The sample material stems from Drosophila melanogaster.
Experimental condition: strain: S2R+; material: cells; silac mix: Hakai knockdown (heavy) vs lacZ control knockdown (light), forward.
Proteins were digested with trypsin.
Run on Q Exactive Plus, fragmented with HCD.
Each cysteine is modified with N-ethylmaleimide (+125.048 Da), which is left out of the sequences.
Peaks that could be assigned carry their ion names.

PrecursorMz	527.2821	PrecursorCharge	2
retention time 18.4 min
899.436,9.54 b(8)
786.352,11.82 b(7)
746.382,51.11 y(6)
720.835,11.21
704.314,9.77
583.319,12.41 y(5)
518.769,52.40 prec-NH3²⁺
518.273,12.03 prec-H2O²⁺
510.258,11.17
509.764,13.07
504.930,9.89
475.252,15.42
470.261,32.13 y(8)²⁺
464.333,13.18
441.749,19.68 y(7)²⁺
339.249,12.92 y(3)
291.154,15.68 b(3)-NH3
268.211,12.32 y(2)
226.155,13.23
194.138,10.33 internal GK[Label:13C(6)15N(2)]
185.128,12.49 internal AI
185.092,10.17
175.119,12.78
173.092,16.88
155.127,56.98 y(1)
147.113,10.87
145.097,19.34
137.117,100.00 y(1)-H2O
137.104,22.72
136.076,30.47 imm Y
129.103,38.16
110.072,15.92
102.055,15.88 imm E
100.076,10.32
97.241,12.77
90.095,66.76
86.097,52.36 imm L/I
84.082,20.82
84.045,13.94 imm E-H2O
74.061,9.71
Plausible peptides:
* NGK[Label:13C(6)15N(2)]YDEAIK[Label:13C(6)15N(2)]: 99%
Molecular formula: C33[13C]12H72N8[15N]4O16
Error: +2.2 ppm
Share of listed intensity explained: 59%
Backbone bonds with an ion: 7 of 8
Source protein: RE66761p (Tom70, Q8MT29)
Species: Drosophila melanogaster
Observed mass: 1052.550 Da